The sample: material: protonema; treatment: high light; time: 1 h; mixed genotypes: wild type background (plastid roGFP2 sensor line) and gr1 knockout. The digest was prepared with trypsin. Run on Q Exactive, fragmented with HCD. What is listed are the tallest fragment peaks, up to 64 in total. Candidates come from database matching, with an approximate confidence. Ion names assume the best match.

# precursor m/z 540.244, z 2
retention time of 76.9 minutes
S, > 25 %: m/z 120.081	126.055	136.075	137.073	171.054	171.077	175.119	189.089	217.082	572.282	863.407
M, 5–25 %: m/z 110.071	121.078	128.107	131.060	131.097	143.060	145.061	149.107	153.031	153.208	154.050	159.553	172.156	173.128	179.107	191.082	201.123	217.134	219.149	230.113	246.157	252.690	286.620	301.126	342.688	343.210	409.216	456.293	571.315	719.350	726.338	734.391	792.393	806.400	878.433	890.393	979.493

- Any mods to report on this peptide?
  Negative.

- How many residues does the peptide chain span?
  It has 9 residues.

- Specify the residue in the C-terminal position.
  R, that is, arginine.

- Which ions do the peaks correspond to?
  y1+ +R at 175.119 | y2+ +A at 246.157 | y3+ +Y at 409.216 | y4+ +Y at 572.282 | y5+ +F at 719.350 | y7+ +GS at 863.407 | b2+ +SE at 217.082 | a2+ at 189.089 | int. GS at 145.061 | immonium F at 120.081 | immonium Y at 136.075

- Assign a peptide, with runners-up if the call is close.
  SEGSFYYAR (99%)

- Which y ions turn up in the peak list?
  y1, y2, y3, y4, y5 and y7.

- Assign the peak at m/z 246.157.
  m/z 246.157 is assigned as y2+, that is, the last 2 residues (AR), charge 1+.

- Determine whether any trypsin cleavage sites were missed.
  No.

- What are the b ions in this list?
  b2.